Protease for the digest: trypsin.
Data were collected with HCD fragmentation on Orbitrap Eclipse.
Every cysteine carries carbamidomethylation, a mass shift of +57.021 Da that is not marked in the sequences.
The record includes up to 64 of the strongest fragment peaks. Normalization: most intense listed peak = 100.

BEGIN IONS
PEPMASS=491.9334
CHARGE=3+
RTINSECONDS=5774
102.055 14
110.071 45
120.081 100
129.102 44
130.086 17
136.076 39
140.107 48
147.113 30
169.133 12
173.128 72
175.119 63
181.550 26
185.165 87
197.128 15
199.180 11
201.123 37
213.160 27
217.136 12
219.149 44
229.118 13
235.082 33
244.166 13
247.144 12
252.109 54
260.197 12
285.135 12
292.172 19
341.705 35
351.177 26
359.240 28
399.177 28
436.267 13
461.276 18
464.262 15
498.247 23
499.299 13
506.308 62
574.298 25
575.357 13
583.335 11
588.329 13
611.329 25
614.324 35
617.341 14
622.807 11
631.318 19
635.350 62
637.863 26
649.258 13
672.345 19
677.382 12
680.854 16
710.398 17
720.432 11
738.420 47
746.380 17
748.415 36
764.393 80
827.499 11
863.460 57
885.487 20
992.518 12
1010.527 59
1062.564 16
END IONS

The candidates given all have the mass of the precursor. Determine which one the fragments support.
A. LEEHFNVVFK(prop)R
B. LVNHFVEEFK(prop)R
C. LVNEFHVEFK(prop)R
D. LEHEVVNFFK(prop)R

The answer is LVNHFVEEFK(prop)R, option B.

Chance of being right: 0.90
Peaks accounted for: imm E (102.06); imm H (110.07); imm F (120.08); y(1) (175.12); a(2) (185.17); int. VE-CO (201.12); b(2) (213.16); int. FV-CO (219.15); int. VE (229.12); int. FV (247.14); int. NH (252.11); int. HF (285.14); int. VNH (351.18); y(2) (359.24); int. NHF (399.18); a(4) (436.27); b(4) (464.26); int. VNHF (498.25); y(3) (506.31); y(8)++ (574.30); a(5) (583.34); b(5) (611.33); y(4)-H2O (617.34); y(9)-NH3++ (622.81); y(9)++ (631.32); y(4) (635.35); y(10)-NH3++ (672.35); y(10)++ (680.85); b(6) (710.40); y(5)-H2O (746.38); y(5) (764.39); y(6) (863.46); y(7)-H2O (992.52); y(7) (1010.53)